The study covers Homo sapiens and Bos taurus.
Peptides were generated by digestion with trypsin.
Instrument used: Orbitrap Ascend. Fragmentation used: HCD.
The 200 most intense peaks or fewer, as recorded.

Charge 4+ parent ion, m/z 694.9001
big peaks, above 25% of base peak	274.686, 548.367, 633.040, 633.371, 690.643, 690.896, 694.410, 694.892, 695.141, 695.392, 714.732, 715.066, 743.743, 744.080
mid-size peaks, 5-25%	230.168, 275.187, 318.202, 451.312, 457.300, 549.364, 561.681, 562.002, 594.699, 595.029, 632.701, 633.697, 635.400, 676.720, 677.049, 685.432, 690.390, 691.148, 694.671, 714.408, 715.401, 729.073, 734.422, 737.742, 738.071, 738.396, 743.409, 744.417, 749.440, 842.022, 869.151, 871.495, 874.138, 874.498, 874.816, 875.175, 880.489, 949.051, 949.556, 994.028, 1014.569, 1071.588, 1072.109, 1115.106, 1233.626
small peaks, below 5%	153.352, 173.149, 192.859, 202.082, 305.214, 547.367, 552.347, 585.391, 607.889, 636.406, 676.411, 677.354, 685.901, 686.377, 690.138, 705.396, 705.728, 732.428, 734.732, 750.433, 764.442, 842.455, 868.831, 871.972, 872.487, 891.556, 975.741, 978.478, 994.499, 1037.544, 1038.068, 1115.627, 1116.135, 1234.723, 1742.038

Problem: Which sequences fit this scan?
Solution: [TMTpro]-K[TMTpro]K[TMTpro]AEPSEVDMNSPK[TMTpro] (confidence 0.99)

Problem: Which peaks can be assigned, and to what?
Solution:
int. NS: 202.082
y2++: 274.686
y2++ isotope: 275.187
intact tag: 305.214
y3++: 318.202
y1: 451.312
b4+++: 457.300
y2: 548.367
b7+++: 561.681
b8+++: 594.699
b8+++ isotope: 595.029
b9+++: 633.040
b9+++ isotope: 633.371
y3: 635.400
y3 isotope: 636.406
b10+++: 676.720
b10+++ isotope: 677.049
p-H2O++++: 690.390
p-NH3++++: 690.643
p-NH3++++ isotope: 690.896
p-NH3++++ 2nd isotope: 691.148
b11+++: 714.732
b11+++ isotope: 715.066
b11+++ 2nd isotope: 715.401
y4-NH3: 732.428
b12+++: 743.743
b12+++ isotope: 744.080
b12+++ 2nd isotope: 744.417
y4: 749.440
b7++: 842.022
y5: 880.489
b8++: 891.556
b9++: 949.051
b9++ isotope: 949.556
y6-NH3: 978.478
b10++: 1014.569
b11++: 1071.588
b12++: 1115.106

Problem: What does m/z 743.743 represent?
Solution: What appears at m/z 743.743 is b12+++, namely the first 12 residues (KKAEPSEVDMNS), charge 3+.